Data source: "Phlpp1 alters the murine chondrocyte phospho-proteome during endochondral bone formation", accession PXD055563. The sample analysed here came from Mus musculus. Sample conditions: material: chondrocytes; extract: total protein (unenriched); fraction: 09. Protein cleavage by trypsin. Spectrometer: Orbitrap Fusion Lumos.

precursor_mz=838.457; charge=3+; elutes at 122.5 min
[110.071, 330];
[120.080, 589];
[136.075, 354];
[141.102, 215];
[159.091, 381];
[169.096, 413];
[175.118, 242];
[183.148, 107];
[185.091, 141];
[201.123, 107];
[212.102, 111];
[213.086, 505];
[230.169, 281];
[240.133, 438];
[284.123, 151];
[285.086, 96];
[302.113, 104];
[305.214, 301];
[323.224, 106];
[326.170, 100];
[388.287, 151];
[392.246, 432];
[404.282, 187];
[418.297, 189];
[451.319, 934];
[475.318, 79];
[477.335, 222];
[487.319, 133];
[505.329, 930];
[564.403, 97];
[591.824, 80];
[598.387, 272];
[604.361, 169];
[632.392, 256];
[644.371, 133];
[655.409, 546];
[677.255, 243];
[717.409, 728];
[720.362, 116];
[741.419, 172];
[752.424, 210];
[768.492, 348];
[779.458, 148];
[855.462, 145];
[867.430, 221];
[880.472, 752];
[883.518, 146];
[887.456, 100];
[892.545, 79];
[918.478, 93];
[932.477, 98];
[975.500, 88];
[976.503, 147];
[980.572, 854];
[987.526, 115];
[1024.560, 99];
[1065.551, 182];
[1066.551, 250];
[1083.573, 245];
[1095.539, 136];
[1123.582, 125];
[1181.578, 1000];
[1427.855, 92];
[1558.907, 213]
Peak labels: 451.319 (y1); 598.387 (y2); 655.409 (y3); 768.492 (y4); 883.518 (y5); 980.572 (y6); 392.246 (b1); 505.329 (b2); 717.409 (b4); 880.472 (b5); 1066.551 (b6); 1181.578 (b7); 487.319 (b2-H2O); 477.335 (a2); 141.102 (internal PA-CO); 169.096 (internal PA); 185.091 (internal PD-CO); 213.086 (internal PD); 240.133 (internal PAA); 284.123 (internal DPA); 302.113 (internal WD); 326.170 (internal IPD); 677.255 (internal PDYWD); 120.080 (immonium F); 136.075 (immonium Y); 159.091 (immonium W); 305.214 (tag ion)
Match: (+304.21)-SIPDYWDPAALPDLGFK(+304.21)
Estimated confidence: 0.99
Modified residues: a TMTpro tag on the N-terminus and a TMTpro tag on K17
Chemical formula: C107[13C]14H179N21[15N]4O32
Explained intensity: 67%
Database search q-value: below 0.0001
Protein: Protein mono-ADP-ribosyltransferase PARP12 (Parp12, Q8BZ20)
Organism: Mus musculus
Precursor neutral mass: 2512.349 Da
Residues the ladder does not order: P3-D4, P8-L11
Looks chimeric with: (+304.21)-GWDGFVEFFHVQDLEGGIR (3+, m/z 838.09): 175.118 (y1); 644.371 (y6); 720.362 (b4); 867.430 (b5); 887.456 (y8); 1095.539 (b7); 1123.582 (y10)